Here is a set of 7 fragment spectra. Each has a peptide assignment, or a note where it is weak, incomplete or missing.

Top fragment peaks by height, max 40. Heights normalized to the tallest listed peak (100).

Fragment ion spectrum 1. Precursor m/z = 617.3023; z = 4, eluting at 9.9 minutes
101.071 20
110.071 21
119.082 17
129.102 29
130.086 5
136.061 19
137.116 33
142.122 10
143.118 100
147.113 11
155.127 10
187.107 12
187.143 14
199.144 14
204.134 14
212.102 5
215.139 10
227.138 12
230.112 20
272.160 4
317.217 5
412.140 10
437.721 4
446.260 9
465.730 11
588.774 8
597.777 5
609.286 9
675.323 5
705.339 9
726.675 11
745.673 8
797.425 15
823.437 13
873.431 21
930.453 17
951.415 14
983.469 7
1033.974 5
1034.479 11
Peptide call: no reliable match

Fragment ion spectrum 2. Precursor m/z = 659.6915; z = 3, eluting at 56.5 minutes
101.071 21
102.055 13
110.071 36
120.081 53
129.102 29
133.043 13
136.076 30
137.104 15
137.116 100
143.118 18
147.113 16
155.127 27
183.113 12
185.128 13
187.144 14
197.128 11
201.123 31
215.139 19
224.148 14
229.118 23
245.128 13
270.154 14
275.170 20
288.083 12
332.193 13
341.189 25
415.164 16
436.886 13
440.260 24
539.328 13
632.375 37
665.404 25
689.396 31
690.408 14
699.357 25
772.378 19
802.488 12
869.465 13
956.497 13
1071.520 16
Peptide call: SK[Label:13C(6)15N(2)]TGLGLLQDSGLC[Carbamidomethyl]VVADK[Label:13C(6)15N(2)] (99%)
PTMs: a heavy SILAC label on K2, carbamidomethylation on C14 and a heavy SILAC label on K19
Theoretical neutral mass: 1976.0583 Da
Annotated peaks:
| m/z | ion |
|---|---|
| 137.116 | y1-H2O |
| 155.127 | y1 |
| 699.357 | y6 |
| 341.189 | y3 |
| 665.404 | b7 |
| 440.260 | y4 |
| 101.071 | Q immonium |
| 1071.520 | y10 |
| 270.154 | y2 |
| 224.148 | b2 |
| 133.043 | C(cam) immonium |
| 869.465 | y8 |
| 539.328 | y5 |
| 956.497 | y9 |

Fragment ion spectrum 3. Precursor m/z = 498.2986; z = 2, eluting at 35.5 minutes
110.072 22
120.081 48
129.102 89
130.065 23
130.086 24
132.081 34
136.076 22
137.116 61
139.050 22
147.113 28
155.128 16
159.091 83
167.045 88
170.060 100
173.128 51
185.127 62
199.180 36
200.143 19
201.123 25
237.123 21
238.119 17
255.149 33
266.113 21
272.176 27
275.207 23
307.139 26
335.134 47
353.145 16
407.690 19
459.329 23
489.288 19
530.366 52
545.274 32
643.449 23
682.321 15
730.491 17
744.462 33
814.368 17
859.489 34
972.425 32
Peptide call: K[Label:13C(6)15N(2)]DFISVLR[Label:13C(6)15N(4)] (40%)
Annotated peaks:
| m/z | ion |
|---|---|
| 185.127 | y1 |
| 120.081 | F immonium |
| 859.489 | y7 |
| 744.462 | y6 |

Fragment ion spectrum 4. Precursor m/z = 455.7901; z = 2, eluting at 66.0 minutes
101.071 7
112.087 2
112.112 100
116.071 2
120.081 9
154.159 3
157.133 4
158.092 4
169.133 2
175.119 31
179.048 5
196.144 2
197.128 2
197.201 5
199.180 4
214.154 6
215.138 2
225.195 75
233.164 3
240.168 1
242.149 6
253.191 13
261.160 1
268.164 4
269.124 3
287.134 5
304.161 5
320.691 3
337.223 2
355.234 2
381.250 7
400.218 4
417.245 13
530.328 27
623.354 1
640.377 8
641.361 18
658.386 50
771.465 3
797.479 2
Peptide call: [Delta:H(2)C(2)]-LLQIIER (85%)
PTMs: an acetaldehyde adduct on the N-terminus
Theoretical neutral mass: 909.5648 Da
Annotated peaks:
| m/z | ion |
|---|---|
| 112.112 | a1 |
| 225.195 | a2 |
| 658.386 | y5 |
| 175.119 | y1 |
| 530.328 | y4 |
| 641.361 | y5-NH3 |
| 417.245 | y3 |
| 253.191 | b2 |
| 640.377 | y5-H2O |
| 101.071 | Q immonium |
| 381.250 | b3 |
| 214.154 | LQ-CO internal |
| 242.149 | LQ internal |
| 287.134 | y2-NH3 |
| 304.161 | y2 |
| 400.218 | y3-NH3 |
| 158.092 | y1-NH3 |
| 771.465 | y6 |
| 320.691 | y5-H2O(2+) |
| 112.087 | R-NH3 immonium |
| 355.234 | LQI internal |

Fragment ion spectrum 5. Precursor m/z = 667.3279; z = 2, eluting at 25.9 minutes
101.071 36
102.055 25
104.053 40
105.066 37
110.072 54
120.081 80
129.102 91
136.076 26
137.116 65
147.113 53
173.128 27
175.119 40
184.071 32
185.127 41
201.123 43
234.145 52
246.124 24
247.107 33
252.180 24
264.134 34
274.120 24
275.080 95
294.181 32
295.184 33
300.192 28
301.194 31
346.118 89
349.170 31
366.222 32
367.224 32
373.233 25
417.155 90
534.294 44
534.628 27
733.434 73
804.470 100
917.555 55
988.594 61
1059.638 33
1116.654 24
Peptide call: QYMFSSLKN[Deamidated]SK (40%)
Annotated peaks:
| m/z | ion |
|---|---|
| 129.102 | y1-H2O |
| 120.081 | F immonium |
| 147.113 | y1 |
| 234.145 | y2 |
| 104.053 | M immonium |
| 101.071 | a1 |
| 264.134 | a2 |
| 349.170 | y3 |
| 136.076 | Y immonium |
| 274.120 | b2-H2O |

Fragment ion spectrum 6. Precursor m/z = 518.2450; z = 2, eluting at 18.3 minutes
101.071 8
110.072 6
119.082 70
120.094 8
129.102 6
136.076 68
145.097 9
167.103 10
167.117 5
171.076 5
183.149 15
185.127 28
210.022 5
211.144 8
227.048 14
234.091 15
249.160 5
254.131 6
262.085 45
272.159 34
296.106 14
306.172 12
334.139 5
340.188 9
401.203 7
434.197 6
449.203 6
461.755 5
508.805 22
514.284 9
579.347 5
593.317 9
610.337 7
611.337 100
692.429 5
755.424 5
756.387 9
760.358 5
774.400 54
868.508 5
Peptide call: none found

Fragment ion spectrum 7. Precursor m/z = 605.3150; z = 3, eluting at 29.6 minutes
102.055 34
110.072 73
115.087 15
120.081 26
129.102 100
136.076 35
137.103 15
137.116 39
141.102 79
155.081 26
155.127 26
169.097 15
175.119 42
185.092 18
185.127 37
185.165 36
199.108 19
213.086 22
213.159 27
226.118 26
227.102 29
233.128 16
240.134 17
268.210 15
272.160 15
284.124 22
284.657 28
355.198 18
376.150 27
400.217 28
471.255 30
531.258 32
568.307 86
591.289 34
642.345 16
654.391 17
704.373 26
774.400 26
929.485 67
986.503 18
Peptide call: KMVD[Carbamidomethyl]PEKPQLGMIDR (30%) / KM[Carbamidomethyl]VDPEKPQLGMIDR (10%)
The site of the modification is ambiguous.
Annotated peaks, assuming the first:
| m/z | ion |
|---|---|
| 929.485 | y8 |
| 175.119 | y1 |
| 102.055 | E immonium |
| 591.289 | y5 |
| 531.258 | b4 |
| 704.373 | y6 |
| 642.345 | y11(2+) |

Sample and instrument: This sample is of Homo sapiens origin. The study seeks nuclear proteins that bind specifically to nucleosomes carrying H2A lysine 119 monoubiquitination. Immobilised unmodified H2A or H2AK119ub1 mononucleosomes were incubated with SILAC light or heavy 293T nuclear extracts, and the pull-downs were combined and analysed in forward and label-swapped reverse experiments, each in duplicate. Sample conditions: strain: HEK293T; material: nuclear extract pull-down; extract: mononucleosome pull-down, in-gel digest; bait: H2AK119ub1 mononucleosome and unmodified H2A mononucleosome mixed. Cleavage enzyme: trypsin. How were the spectra acquired? On Q Exactive, using HCD.